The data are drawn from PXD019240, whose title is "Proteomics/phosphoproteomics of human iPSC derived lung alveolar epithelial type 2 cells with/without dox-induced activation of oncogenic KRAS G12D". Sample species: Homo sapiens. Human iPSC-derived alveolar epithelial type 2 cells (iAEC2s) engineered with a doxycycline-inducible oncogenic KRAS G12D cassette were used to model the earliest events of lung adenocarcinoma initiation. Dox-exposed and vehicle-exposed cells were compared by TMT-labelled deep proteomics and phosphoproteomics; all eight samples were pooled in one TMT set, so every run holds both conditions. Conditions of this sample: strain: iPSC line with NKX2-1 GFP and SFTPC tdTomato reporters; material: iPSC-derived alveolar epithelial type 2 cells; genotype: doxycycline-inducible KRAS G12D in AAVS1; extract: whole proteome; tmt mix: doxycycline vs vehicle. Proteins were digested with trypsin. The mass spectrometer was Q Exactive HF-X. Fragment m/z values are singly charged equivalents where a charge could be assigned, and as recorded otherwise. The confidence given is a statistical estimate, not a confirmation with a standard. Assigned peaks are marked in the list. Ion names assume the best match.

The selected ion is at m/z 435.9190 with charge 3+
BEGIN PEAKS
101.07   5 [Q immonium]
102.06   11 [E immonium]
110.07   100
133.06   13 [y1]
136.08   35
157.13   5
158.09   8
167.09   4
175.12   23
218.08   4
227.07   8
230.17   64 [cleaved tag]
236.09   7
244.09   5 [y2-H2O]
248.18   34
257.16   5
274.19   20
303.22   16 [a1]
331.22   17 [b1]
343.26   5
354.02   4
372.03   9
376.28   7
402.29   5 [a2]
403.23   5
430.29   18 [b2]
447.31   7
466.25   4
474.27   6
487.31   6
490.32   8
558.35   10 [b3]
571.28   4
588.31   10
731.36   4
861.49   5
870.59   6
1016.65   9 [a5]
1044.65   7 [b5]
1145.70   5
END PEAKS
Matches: {"(tmt)-TVQEK(tmt)EN": "probable, 95%"}
Modified residues: a TMT 6/10/11-plex tag on the N-terminus and a TMT 6/10/11-plex tag on K5; Formula: C50[13C]8H98N12[15N]2O19; Mass error: +0.8 ppm; Matched intensity: 34%; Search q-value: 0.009; From protein: Large ribosomal subunit protein uL2 (RPL8, P62917); Protein positions: 251-257; Taxon: Homo sapiens